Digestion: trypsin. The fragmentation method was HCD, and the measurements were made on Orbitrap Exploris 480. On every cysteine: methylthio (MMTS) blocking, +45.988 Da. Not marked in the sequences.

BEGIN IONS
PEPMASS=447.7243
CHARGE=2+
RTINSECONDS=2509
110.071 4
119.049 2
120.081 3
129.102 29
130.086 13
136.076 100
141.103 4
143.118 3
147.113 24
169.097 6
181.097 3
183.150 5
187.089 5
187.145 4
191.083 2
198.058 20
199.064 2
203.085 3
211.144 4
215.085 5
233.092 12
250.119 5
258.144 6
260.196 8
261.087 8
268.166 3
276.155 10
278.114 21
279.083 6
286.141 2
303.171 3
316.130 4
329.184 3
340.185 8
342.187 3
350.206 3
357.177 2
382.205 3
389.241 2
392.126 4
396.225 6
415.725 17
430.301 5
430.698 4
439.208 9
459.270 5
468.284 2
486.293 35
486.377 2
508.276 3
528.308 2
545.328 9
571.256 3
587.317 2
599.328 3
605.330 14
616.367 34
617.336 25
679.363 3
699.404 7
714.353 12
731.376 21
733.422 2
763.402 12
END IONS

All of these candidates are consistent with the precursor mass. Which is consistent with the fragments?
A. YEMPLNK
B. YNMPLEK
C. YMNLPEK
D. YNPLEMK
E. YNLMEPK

B
Matched b and y ions stand at 2 for A, 7 for B, 4 for C, 4 for D and 4 for E.

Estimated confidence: confident
Explained peaks: [(147.113, "y1"), (276.155, "y2"), (389.241, "y3"), (486.293, "y4"), (617.336, "y5"), (731.376, "y6"), (278.114, "b2"), (129.102, "y1-H2O"), (130.086, "y1-NH3"), (258.144, "y2-H2O"), (468.284, "y4-H2O"), (599.328, "y5-H2O"), (714.353, "y6-NH3"), (261.087, "b2-NH3"), (392.126, "b3-NH3"), (250.119, "a2"), (439.208, "parent-NH3²⁺"), (183.150, "PL-CO internal"), (211.144, "PL internal"), (340.185, "PLE internal"), (342.187, "MPL internal"), (136.076, "imm Y")]